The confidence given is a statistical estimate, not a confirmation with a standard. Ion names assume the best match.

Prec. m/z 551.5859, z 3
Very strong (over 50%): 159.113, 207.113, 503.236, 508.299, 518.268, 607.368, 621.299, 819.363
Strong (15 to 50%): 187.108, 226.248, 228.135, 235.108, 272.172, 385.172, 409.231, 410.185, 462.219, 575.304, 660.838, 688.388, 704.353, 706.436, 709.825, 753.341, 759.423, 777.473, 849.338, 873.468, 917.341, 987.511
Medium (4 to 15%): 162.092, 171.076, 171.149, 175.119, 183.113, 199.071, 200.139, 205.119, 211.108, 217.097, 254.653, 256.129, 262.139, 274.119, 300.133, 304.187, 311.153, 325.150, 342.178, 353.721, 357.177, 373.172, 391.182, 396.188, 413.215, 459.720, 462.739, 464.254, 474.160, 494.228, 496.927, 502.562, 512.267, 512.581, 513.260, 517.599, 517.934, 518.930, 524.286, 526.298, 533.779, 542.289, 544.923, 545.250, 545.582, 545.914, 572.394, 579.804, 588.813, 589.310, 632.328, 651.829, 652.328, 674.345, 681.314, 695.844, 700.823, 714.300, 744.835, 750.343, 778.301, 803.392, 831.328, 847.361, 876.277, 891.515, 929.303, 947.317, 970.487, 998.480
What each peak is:
175.119 → y1+
272.172 → y2+
409.231 → y3+
205.119 → y3++
508.299 → y4+
254.653 → y4++
607.368 → y5+
304.187 → y5++
706.436 → y6+
353.721 → y6++
777.473 → y7+
891.515 → y8+
681.314 → y12++
709.825 → y13++
753.341 → y14++
502.562 → y14+++
235.108 → b2+
876.277 → b8+
947.317 → b9+
524.286 → y10-H3PO4++
588.813 → y11-H3PO4++
632.328 → y12-H3PO4++
660.838 → y13-H3PO4++
700.823 → y13-H2O++
704.353 → y14-H3PO4++
744.835 → y14-NH3++
217.097 → b2-H2O+
274.119 → b3-H2O+
778.301 → b8-H3PO4+
849.338 → b9-H3PO4+
929.303 → b9-H2O+
207.113 → a2+
518.930 → parent-H3PO4+++
545.582 → parent-H2O+++
545.914 → parent-NH3+++
589.310 → y11-H3PO4++ isotope
ID: FSGSES(ph)SNAVVVHPR - 0.55; alternatively FSGSESS(ph)NAVVVHPR - 0.40
The peaks do not settle the modification site.
Precursor neutral mass: 1651.736 Da
Likely interfering peptide: LNNAILAEDK (2+), giving b2+ 228.135, y2+ 262.139, b3+ 342.178, y3+ 391.182, b4+ 413.215, y4+ 462.219, b5+ 526.298, y5+ 575.304, y6+ 688.388, y7+ 759.423, y8+ 873.468, y9+ 987.511

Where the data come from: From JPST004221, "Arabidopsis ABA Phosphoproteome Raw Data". Sample source (organism): Arabidopsis thaliana. Sample details: strain: Col-0; genotype: wild type; material: shoot; treatment: abscisic acid (ABA); dose: 50 µM; time: 90 min; extract: phosphopeptide enrichment (HAMMOC). Proteolytic enzyme: trypsin. The instrument in this experiment was Q Exactive; ions were fragmented by HCD.